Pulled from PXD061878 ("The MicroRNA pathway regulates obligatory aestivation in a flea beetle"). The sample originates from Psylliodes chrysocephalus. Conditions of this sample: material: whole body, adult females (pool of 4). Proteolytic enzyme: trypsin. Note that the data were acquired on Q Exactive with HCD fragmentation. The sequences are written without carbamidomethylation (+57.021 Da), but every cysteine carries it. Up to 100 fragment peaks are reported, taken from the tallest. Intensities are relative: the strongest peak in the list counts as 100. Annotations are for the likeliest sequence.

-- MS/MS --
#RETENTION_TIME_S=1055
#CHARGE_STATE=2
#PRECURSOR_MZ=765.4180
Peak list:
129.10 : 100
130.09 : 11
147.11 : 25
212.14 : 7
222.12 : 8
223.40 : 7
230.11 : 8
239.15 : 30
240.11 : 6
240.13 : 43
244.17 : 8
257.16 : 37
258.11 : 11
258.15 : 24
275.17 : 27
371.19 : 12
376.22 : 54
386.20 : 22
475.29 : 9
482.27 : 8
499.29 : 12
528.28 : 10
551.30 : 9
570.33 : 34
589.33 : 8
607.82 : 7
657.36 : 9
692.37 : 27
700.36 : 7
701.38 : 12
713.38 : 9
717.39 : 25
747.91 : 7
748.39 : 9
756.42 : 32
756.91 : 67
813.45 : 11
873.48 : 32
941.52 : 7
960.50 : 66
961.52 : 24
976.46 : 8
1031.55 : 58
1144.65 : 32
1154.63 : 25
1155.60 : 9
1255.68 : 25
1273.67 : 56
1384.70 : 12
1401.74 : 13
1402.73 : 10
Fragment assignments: y1 147.11; y2 275.17; y3 376.22; y4 475.29; y5 589.33; y6 717.39; y8 873.48; y9 960.50; y10 1031.55; y11 1144.65; y12 1273.67; y13 1401.74; y13(2+) 701.38; b2 257.16; b3 386.20; b4 499.29; b5 570.33; b6 657.36; b8 813.45; b9 941.52; b10(2+) 528.28; b11 1154.63; b12 1255.68; b13(2+) 692.37; y1-H2O 129.10; y1-NH3 130.09; y2-NH3 258.15; y6-NH3 700.36; y13-NH3 1384.70; b2-H2O 239.15; b2-NH3 240.13; b4-NH3 482.27; precursor-H2O(2+) 756.42; precursor-NH3(2+) 756.91; internal TQ 230.11; internal QE 258.11; internal QEL 371.19
Sequence: KQELASGVQNVTQK, 99%
Mods: none
Backbone bonds with an ion: 12 of 13
From protein: Uncharacterized protein (PSYICH_LOCUS7382, A0A9P0GE83)
Precursor neutral mass: 1528.821 Da
Residues whose order the peaks leave open: G7-V8